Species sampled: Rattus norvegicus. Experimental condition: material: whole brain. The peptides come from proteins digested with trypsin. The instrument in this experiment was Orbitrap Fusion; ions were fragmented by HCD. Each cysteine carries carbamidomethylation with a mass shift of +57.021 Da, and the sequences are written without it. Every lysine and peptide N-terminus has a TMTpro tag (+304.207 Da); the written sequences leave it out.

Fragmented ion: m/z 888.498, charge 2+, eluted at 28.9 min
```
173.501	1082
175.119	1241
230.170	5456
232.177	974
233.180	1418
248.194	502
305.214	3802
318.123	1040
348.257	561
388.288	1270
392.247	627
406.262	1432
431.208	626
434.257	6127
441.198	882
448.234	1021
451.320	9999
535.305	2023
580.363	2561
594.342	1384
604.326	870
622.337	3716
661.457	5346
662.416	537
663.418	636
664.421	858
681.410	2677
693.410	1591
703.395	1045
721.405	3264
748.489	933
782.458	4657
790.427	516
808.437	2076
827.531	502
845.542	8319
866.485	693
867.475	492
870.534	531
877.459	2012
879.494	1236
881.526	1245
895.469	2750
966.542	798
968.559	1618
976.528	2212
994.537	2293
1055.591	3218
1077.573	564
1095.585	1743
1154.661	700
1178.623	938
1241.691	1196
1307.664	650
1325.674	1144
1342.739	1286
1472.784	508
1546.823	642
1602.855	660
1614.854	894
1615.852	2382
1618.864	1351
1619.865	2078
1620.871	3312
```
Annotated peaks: 451.320: y1 +K, 580.363: y2 +E, 681.410: y3 +T, 782.458: y4 +T, 881.526: y5 +V, 968.559: y6 +S, 1055.591: y7 +S, 1154.661: y8 +V, 1241.691: y9 +S, 1342.739: y10 +T, 434.257: b1 +E, 535.305: b2 +T, 622.337: b3 +S, 721.405: b4 +V, 808.437: b5 +S, 895.469: b6 +S, 994.537: b7 +V, 1095.585: b8 +T, 1325.674: b10 +TE, 604.326: b3-H2O, 703.395: b4-H2O, 790.427: b5-H2O, 877.459: b6-H2O, 976.528: b7-H2O, 1077.573: b8-H2O, 1178.623: b9-H2O, 1307.664: b10-H2O, 406.262: a1, 594.342: a3, 693.410: a4, 867.475: a6, 966.542: a7, 879.494: precursor-H2O^2+, 305.214: cleaved tag
Putative peptide: ETSVSSVTTEK 99%
Modified residues: only the fixed ones; Intensity explained: 61%; Bonds covered: 10 of 10; Organism: Rattus norvegicus; Residues whose order the peaks leave open: none